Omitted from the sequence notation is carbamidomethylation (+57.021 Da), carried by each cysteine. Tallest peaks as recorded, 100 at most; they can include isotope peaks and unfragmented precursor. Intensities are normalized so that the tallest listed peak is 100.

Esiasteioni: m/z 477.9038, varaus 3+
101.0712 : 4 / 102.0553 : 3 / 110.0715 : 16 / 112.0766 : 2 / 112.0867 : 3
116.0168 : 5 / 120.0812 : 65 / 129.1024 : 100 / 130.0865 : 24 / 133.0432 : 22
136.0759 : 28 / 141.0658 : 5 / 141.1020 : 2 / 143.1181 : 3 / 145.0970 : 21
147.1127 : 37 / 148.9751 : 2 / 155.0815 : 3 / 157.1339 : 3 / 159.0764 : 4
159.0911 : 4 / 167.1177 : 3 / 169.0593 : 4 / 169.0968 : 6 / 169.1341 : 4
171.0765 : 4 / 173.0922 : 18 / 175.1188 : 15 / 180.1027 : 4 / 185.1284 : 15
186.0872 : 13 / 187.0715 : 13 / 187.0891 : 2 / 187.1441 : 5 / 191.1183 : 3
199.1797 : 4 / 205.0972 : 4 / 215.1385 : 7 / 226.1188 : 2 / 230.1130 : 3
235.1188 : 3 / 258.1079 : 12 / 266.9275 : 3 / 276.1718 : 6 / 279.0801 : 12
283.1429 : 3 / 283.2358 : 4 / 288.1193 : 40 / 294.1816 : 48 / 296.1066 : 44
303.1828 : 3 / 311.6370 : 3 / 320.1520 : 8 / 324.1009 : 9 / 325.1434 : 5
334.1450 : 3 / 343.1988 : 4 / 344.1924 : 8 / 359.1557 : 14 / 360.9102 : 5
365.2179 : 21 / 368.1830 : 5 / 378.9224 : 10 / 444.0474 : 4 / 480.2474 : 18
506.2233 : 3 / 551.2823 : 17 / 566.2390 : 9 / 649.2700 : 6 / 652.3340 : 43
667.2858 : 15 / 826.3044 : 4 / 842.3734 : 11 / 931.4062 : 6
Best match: CYKNTLTADAFK [99%]
PTMs: only the fixed ones | Molecular formula: C63H98N16O20S | Monoisotopic mass: 1430.6864 Da | Mass error: +2.2 ppm | Explained intensity: 74% | Protein: Leucine Rich Repeat protein (FUT82_15790, A0A0B7H2V0) | Residues: 216-227 | Precursor neutral mass: 1430.690 Da
Marked peaks: 129.10: y1-H2O, 120.08: imm F, 294.18: y2, 296.11: a2, 652.33: y6, 288.12: TAD internal, 147.11: y1, 136.08: imm Y, 130.09: y1-NH3, 133.04: a1, 145.10: TA-CO internal, 365.22: y3, 173.09: TA internal, 480.25: y4, 551.28: y5, 667.29: b5, 359.16: TADA internal, 187.07: AD internal, 258.11: ADA internal, 324.10: b2, 566.24: b4, 344.19: KNT internal, 215.14: TL internal, 276.17: y2-H2O, 649.27: b5-H2O, 187.14: TL-CO internal, 325.14: b5-H2O^2, 159.08: AD-CO internal, 334.15: b5^2, 155.08: TA-H2O internal

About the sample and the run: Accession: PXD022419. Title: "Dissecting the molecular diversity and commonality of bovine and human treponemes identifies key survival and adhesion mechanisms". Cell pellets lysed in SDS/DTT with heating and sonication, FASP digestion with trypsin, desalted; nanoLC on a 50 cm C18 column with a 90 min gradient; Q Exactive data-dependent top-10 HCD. Sample conditions: material: cell pellet. The digest was prepared with trypsin. Run on Q Exactive.